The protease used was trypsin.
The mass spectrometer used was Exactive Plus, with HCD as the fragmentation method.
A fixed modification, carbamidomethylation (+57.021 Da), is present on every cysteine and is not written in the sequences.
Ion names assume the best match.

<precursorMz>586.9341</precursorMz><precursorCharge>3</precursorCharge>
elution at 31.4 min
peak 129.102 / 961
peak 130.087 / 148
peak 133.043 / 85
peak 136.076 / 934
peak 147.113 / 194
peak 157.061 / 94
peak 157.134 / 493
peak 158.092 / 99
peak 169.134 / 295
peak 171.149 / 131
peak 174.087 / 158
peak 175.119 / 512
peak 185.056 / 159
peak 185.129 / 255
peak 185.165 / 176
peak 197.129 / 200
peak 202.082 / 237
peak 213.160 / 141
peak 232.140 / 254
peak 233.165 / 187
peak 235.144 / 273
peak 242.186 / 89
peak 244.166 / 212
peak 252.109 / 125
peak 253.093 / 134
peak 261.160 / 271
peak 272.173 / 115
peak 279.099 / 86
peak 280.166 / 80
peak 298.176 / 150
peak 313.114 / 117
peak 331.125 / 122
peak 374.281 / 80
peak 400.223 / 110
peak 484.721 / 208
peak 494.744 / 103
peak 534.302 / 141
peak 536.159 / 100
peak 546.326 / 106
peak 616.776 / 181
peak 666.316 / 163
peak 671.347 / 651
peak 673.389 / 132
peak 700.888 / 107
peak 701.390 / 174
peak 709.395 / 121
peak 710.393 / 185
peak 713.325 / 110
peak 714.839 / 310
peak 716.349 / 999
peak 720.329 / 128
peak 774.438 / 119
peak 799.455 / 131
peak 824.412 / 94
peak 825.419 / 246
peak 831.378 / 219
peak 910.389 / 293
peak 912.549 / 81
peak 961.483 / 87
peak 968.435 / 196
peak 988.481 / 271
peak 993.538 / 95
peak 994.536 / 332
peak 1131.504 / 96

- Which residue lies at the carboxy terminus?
  Arginine, written R.

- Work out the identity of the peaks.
  133.043 immonium C(cam), 136.076 immonium Y, 158.092 y1-NH3, 174.087 a2, 175.119 y1, 185.056 b2-NH3, 202.082 b2, 232.140 y2, 280.166 int(PVT-H2O), 298.176 int(PVT), 313.114 b3-H2O, 331.125 b3, 484.721 y8++, 616.776 y10++, 666.316 y11++, 713.325 int(PVTYHD), 714.839 y12++, 716.349 y6, 831.378 y7, 968.435 y8, 1131.504 y9

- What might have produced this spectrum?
  NSEPVTYHDPCNLGR
Certainty: 0.99

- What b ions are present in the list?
  b2 and b3.